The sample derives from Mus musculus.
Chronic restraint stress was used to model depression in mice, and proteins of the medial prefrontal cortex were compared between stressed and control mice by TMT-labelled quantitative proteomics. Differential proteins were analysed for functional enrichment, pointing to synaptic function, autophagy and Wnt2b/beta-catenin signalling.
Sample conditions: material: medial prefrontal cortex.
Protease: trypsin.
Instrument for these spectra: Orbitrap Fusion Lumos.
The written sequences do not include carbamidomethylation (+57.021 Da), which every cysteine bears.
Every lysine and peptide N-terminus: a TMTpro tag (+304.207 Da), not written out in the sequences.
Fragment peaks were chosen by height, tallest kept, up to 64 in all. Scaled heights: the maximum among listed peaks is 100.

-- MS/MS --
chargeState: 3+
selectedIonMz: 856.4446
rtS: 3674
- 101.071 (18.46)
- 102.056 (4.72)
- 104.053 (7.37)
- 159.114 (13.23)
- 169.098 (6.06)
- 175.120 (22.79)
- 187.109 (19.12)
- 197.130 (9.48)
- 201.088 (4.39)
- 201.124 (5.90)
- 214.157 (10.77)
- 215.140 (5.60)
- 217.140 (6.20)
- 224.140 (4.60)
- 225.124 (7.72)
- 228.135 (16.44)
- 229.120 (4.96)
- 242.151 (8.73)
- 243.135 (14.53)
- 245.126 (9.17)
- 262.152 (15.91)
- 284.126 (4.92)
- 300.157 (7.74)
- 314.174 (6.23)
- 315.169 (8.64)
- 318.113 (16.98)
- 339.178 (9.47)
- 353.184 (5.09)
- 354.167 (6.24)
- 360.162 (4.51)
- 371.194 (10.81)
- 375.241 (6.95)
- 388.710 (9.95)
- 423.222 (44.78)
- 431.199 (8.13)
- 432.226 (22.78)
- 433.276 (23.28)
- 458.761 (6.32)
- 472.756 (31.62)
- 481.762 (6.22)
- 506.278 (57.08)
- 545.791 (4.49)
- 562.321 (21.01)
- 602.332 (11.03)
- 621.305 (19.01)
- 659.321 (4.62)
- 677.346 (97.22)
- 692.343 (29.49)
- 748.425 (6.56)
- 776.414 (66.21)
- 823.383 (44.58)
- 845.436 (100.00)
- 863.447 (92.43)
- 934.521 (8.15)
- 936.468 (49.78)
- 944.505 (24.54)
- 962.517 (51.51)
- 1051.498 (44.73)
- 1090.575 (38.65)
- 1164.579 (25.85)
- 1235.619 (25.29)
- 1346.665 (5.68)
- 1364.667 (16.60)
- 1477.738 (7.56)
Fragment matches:
- y1 +R, 175.12
- y2 +S, 262.15
- y3 +L, 375.24
- y4 +M, 506.28
- y5 +D, 621.31
- y6 +A, 692.34
- y7 +M, 823.38
- y8 +I, 936.47
- y9 +D, 1051.50
- y10 +L, 1164.58
- y11 +A, 1235.62
- y12 +E, 1364.67
- y13 +L, 1477.74
- b1 +Q, 433.28
- b2 +E, 562.32
- b3 +D, 677.35
- b4 +V, 776.41
- b5 +S, 863.45
- b6 +V, 962.52
- b7 +Q, 1090.58
- y2-NH3, 245.13
- b5-H2O, 845.44
- b6-H2O, 944.51
- a4, 748.43
- a6, 934.52
- int. VS-CO, 159.11
- int. VS-H2O, 169.10
- int. VS, 187.11
- int. EA, 201.09
- int. LS, 201.12
- int. QL-CO, 214.16
- int. LE-CO, 215.14
- int. LE-H2O, 225.12
- int. VQ, 228.14
- int. LD, 229.12
- int. QL, 242.15
- int. LE, 243.14
- int. ALD, 300.16
- int. LEA, 314.17
- int. SVQ, 315.17
- int. MAD, 318.11
- int. QLE-H2O, 353.18
- int. DIM, 360.16
- int. QLE, 371.19
- int. DIMA, 431.20
- imm. Q, 101.07
- imm. E, 102.06
- imm. M, 104.05
Leading candidate: QEDVSVQLEALDIMADMLSR, high
Chemical formula: C102[13C]7H184N26[15N]2O38S2 | Calculated mass: 2566.2943 Da | Bonds covered: 19 of 19 | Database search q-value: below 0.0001 | Protein's organism: Mus musculus